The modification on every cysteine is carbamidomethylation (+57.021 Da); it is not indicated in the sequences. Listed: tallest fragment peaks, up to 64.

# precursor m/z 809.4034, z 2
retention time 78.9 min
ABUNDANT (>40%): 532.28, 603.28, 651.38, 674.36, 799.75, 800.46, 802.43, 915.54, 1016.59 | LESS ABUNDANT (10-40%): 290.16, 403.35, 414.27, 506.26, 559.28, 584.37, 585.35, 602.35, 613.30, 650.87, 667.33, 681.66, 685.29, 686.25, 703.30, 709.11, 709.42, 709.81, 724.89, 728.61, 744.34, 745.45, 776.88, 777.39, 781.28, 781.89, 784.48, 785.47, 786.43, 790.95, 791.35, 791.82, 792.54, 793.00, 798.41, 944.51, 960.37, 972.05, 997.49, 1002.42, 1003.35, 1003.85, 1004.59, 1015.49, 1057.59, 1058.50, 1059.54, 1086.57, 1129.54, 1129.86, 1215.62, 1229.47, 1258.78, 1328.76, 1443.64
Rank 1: SNASELTIQAAELDR [99%]
Modified residues: none
Theoretical neutral mass: 1616.8006 Da
Mass error: -5.1 ppm
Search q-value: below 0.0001
Taxon: Prymnesium parvum
Observed mass: 1616.792 Da
Residues the ladder does not order: S1-N2, A3-S4
Fragment matches:
- y(2), 290.16
- y(3), 403.35
- y(4), 532.28
- y(5), 603.28
- y(6), 674.36
- y(7), 802.43
- y(8), 915.54
- y(9), 1016.59
- y(10), 1129.54
- y(11), 1258.78
- y(13) 2+, 709.11
- b(6), 602.35
- b(7), 703.30
- b(9), 944.51
- b(10), 1015.49
- b(11), 1086.57
- b(12), 1215.62
- b(13), 1328.76
- b(14), 1443.64
- b(6)-H2O, 584.37
- b(7)-H2O, 685.29
- b(8)-H2O, 798.41
- b(10)-H2O, 997.49
- p-H2O 2+, 800.46

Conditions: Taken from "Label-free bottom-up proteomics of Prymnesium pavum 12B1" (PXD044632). Source species: Prymnesium parvum. The sample: strain: 12B1; material: lyophilized cell pellet; extract: tryptic peptides (urea/SDS lysate). Enzyme: trypsin. Spectra were acquired by CID fragmentation; the instrument was Orbitrap Fusion. Fragment tolerance: 0.5 m/z.